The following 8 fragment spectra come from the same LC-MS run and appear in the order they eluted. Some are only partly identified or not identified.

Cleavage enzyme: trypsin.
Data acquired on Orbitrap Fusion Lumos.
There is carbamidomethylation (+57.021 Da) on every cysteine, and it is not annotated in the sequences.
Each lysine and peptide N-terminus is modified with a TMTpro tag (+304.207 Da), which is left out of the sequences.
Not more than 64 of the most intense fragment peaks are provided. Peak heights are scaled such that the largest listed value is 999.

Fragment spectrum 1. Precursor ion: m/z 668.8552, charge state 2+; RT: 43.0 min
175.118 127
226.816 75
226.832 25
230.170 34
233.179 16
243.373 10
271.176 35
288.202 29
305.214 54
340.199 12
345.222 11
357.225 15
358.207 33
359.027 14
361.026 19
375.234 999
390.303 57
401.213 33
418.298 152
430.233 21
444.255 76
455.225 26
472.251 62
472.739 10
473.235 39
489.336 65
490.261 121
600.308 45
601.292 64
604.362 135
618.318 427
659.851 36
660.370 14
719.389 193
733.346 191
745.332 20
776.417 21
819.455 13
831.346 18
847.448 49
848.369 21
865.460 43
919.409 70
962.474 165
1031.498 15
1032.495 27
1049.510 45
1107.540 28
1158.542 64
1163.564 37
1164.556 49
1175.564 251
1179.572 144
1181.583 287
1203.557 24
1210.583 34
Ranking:
- IADDQN[+0.9840]SLR: secure
What each peak is:
175.118: y(1)+
271.176: y(2)-NH3+
288.202: y(2)+
305.214: cleaved tag
357.225: y(3)-H2O+
358.207: y(3)-NH3+
375.234: y(3)+
390.303: a(1)+
418.298: b(1)+
472.251: y(4)-H2O+
473.235: y(4)-NH3+
489.336: b(2)+
490.261: y(4)+
600.308: y(5)-H2O+
601.292: y(5)-NH3+
604.362: b(3)+
618.318: y(5)+
659.851: p-H2O++
719.389: b(4)+
733.346: y(6)+
819.455: a(5)+
831.346: y(7)-NH3+
847.448: b(5)+
848.369: y(7)+
919.409: y(8)+
962.474: b(6)+
1031.498: b(7)-H2O+
1049.510: b(7)+

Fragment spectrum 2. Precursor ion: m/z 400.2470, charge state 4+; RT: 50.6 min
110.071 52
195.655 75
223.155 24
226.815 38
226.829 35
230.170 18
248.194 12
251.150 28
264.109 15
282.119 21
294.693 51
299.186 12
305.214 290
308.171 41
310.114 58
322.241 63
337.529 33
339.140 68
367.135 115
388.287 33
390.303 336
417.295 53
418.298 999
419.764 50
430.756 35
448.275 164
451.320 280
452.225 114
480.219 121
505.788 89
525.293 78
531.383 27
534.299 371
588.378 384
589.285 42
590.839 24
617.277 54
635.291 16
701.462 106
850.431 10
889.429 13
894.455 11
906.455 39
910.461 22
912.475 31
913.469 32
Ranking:
- IIGN[+0.9840]GHLHK: secure
What each peak is:
110.071: H immonium
223.155: internal-HL-CO
251.150: internal-HL
294.693: y(2)++
299.186: y(5)+++
305.214: cleaved tag
308.171: internal-GHL
310.114: internal-N[+0.9840]GH
337.529: y(6)+++
367.135: internal-GN[+0.9840]GH
390.303: a(1)+
418.298: b(1)+
419.764: y(4)++
448.275: y(5)++
451.320: y(1)+
505.788: y(6)++
531.383: b(2)+
534.299: y(7)++
588.378: y(2)+
590.839: y(8)++
701.462: y(3)+

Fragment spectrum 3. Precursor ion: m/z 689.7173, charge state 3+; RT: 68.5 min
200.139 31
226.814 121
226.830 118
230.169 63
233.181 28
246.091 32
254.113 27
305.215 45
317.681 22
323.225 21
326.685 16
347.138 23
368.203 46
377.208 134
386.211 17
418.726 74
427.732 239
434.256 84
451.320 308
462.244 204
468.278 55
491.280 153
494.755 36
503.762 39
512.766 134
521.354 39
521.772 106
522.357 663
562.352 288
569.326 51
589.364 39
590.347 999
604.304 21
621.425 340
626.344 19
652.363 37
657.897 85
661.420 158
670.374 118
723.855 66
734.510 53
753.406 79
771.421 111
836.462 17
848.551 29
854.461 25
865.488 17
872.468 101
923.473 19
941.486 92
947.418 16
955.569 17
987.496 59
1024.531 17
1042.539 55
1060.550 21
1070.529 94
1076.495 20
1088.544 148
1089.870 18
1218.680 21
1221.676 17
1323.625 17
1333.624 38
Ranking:
- YTTTTS[+27.9949]TMNLVAK: favoured
- YTTTTST[+27.9949]MNLVAK: outside chance
Positional isomers that this scan does not fully resolve.
What each peak is for the leading candidate:
305.215: cleaved tag
347.138: internal-TMN
451.320: y(1)+
468.278: b(1)+
522.357: y(2)+
569.326: b(2)+
621.425: y(3)+
652.363: b(3)-H2O+
670.374: b(3)+
734.510: y(4)+
753.406: b(4)-H2O+
771.421: b(4)+
848.551: y(5)+
854.461: b(5)-H2O+
872.468: b(5)+
987.496: b(6)+
1060.550: a(7)+
1070.529: b(7)-H2O+
1088.544: b(7)+
1333.624: b(9)+

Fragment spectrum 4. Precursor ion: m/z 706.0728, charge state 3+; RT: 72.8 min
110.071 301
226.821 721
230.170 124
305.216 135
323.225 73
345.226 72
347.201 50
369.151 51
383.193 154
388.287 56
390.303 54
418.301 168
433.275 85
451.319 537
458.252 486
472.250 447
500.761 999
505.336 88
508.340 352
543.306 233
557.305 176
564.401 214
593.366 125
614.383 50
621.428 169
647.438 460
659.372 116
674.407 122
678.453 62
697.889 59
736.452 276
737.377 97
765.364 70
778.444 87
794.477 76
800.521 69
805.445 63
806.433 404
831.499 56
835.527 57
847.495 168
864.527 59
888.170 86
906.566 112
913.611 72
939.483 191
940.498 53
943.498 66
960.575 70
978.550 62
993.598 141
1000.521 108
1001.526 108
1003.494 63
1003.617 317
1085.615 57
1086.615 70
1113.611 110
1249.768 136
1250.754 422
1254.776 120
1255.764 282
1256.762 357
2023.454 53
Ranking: not identified

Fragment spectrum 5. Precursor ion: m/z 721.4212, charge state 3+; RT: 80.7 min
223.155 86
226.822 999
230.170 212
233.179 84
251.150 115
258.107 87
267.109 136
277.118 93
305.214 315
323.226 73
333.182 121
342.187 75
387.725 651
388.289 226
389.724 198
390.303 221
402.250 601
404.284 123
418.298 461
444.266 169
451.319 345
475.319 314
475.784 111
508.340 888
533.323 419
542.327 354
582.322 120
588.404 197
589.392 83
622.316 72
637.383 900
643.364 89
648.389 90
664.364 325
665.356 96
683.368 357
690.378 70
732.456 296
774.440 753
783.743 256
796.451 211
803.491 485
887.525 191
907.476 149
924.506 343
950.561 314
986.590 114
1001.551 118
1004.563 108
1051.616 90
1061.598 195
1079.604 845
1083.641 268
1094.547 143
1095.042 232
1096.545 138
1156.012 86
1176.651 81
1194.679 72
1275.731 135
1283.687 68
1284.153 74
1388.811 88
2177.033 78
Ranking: no confident match

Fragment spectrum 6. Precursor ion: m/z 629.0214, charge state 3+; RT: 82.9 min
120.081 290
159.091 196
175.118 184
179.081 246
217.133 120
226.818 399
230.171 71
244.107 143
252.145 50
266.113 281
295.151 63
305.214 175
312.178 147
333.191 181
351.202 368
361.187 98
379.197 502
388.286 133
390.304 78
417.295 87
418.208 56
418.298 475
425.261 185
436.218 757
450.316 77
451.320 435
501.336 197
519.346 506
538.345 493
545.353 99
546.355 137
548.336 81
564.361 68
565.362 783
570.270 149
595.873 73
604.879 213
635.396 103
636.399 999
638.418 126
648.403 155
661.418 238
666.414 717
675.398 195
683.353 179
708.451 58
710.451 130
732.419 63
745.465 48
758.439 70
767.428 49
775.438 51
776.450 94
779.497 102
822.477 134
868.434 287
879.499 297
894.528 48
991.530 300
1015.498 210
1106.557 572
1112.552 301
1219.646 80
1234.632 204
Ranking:
- ITFIDGD[-18.0106]EGILLHR: uncertain
- ITFIDGDE[-18.0106]GILLHR: outside chance
Positional isomers that this scan does not fully resolve.
What each peak is for the leading candidate:
120.081: F immonium
175.118: y(1)+
295.151: y(2)-NH3+
305.214: cleaved tag
312.178: y(2)+
390.304: a(1)+
418.298: b(1)+
425.261: y(3)+
501.336: b(2)-H2O+
519.346: b(2)+
538.345: y(4)+
638.418: a(3)+
648.403: b(3)-H2O+
666.414: b(3)+
708.451: y(6)+
779.497: b(4)+
894.528: b(5)+
991.530: y(9)+
1106.557: y(10)+
1219.646: y(11)+
1234.632: b(9)+

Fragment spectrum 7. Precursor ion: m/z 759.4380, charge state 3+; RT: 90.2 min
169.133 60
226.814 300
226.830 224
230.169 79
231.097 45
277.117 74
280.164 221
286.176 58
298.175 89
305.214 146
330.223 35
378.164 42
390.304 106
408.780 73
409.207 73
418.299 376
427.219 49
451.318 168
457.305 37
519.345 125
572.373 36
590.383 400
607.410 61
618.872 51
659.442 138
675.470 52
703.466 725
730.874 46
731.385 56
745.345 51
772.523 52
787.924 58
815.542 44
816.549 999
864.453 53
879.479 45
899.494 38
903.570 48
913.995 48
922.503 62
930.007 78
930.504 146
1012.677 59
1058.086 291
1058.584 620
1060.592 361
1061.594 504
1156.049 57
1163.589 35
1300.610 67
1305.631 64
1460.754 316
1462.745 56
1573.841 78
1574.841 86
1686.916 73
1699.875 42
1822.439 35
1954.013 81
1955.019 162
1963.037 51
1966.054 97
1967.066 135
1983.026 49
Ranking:
- ITAILPVTEFEEGVK with a sodium ion in place of a proton (+21.982 Da) (unlocalised): probable
What each peak is:
231.097: internal-TE
277.117: internal-EF
280.164: internal-PVT-H2O
286.176: internal-TAI
298.175: internal-PVT
305.214: cleaved tag
378.164: internal-TEF
390.304: a(1)+
418.299: b(1)+
427.219: internal-PVTE
451.318: y(1)+
519.345: b(2)+
572.373: b(3)-H2O+
590.383: b(3)+
607.410: y(3)+
675.470: a(4)+
703.466: b(4)+
730.874: y(10)++
816.549: b(5)+
879.479: y(13)++
930.007: y(14)++
930.504: y(14)++ 13C
1012.677: b(7)+
1163.589: y(7)+
1460.754: y(10)+
1573.841: y(11)+
1574.841: y(11)+ 13C
1686.916: y(12)+

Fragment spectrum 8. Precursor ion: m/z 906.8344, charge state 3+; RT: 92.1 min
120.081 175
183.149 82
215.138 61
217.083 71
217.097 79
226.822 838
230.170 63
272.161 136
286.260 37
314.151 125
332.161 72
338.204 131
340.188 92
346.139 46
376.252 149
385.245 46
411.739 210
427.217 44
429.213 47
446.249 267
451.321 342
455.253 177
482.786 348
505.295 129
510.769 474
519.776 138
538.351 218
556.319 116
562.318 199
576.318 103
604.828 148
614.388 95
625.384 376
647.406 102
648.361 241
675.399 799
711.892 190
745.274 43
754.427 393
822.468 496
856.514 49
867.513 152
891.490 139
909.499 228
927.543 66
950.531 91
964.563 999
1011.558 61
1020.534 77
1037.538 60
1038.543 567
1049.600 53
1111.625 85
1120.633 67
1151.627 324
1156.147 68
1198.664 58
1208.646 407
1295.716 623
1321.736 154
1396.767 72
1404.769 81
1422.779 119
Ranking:
- AEGLFSELGLTPSFPLESSK picked at isotope +1: secure
What each peak is:
120.081: F immonium
215.138: internal-LT
217.083: internal-SE
272.161: internal-GLT
314.151: internal-PSF-H2O
332.161: internal-PSF
340.188: internal-PLE
376.252: b(1)+
385.245: internal-LGLT
427.217: internal-PLES
429.213: internal-PSFP
451.321: y(1)+
482.786: y(6)++
505.295: b(2)+
538.351: y(2)+
556.319: y(7)++
562.318: b(3)+
625.384: y(3)+
647.406: a(4)+
648.361: y(9)++
675.399: b(4)+
754.427: y(4)+
822.468: b(5)+
867.513: y(5)+
891.490: b(6)-H2O+
909.499: b(6)+
964.563: y(6)+
1020.534: b(7)-H2O+
1038.543: b(7)+
1111.625: y(7)+
1151.627: b(8)+
1198.664: y(8)+
1208.646: b(9)+
1295.716: y(9)+
1321.736: b(10)+
1396.767: y(10)+
1404.769: b(11)-H2O+
1422.779: b(11)+